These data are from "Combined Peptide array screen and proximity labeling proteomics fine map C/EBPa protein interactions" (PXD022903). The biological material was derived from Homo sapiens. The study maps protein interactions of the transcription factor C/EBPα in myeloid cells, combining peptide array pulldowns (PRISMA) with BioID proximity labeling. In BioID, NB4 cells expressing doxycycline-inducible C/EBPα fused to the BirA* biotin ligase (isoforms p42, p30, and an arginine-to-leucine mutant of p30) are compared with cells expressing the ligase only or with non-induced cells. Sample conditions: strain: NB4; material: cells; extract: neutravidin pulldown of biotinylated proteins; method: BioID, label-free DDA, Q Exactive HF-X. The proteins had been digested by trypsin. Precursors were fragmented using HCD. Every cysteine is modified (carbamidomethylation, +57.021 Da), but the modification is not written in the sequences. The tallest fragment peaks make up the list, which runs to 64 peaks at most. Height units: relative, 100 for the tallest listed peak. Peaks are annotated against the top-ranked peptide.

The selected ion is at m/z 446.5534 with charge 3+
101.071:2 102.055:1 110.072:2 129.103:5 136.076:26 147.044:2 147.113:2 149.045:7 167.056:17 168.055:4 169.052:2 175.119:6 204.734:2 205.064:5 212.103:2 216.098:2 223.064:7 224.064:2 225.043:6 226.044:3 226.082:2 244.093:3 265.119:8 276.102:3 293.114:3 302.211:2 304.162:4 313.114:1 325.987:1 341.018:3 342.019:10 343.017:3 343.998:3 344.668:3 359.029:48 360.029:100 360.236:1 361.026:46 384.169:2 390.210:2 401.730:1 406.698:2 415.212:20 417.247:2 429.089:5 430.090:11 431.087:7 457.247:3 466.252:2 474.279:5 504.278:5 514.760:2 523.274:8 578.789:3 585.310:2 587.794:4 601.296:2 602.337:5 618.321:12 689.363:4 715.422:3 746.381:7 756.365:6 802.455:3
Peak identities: 147.11 [y1] | 360.24 [y3] | 474.28 [y4] | 602.34 [y5] | 715.42 [y6] | 802.46 [y7] | 401.73 [y7(2+)] | 466.25 [y8(2+)] | 523.27 [y9(2+)] | 587.79 [y10(2+)] | 293.11 [b2] | 129.10 [y1-H2O] | 585.31 [y5-NH3] | 514.76 [y9-NH3(2+)] | 578.79 [y10-H2O(2+)] | 265.12 [a2] | 101.07 [Imm-Q] | 102.06 [Imm-E] | 136.08 [Imm-Y]
Possible sequences:
1) YENESLQNGRK, 0.99
PTMs: none
Molecular formula: C55H88N18O21
Intensity explained: 18%
Cleavages seen: 9 of 10
Taxon: Homo sapiens
Observed mass: 1336.638 Da
Residues whose order the peaks leave open: G9-R10
Probable co-eluting peptide: M[+15.9949]GANSLER/2 at m/z 447.21, with 175.12 [y1] | 205.06 [b2] | 276.10 [b3] | 304.16 [y2] | 417.25 [y3] | 504.28 [y4] | 618.32 [y5] | 689.36 [y6] | 746.38 [y7]